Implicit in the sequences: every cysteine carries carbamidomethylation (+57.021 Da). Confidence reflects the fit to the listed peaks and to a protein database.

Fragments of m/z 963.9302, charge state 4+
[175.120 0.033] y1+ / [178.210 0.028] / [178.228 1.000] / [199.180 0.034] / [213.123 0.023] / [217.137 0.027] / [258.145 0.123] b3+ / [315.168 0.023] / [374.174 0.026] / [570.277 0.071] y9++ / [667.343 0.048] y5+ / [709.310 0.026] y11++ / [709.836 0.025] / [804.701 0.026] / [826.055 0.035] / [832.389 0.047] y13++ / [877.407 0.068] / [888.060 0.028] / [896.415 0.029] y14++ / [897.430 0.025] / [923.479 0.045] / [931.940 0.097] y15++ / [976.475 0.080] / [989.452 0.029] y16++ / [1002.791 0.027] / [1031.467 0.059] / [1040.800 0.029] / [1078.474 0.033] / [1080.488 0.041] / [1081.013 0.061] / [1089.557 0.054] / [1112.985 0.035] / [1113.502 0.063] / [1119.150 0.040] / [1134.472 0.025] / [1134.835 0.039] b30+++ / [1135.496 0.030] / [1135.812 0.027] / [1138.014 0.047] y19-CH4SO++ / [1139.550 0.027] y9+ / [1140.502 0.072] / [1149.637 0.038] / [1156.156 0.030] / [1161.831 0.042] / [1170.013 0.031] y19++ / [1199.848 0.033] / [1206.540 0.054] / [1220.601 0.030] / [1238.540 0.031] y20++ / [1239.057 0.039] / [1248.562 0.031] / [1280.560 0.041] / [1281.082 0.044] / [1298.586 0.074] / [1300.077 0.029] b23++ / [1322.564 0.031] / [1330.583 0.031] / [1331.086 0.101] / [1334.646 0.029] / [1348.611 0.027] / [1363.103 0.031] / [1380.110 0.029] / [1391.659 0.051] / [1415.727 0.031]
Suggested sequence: SGILGENNNM[+15.9949]VTMHDVM[+15.9949]DAQFVYDNSRDESYLR [50%] or SGILGENNNMVTM[+15.9949]HDVM[+15.9949]DAQFVYDNSRDESYLR [40%]
Positional isomers that this scan does not fully resolve.
Measured neutral mass: 3851.692 Da

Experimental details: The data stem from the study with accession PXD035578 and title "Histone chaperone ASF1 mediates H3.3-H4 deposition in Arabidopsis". The sample analysed here came from Arabidopsis thaliana. Sample conditions: strain: Col-0; method: IP-MS, 140 min gradient, Orbitrap. The proteins were cleaved with trypsin. Fragmentation = HCD.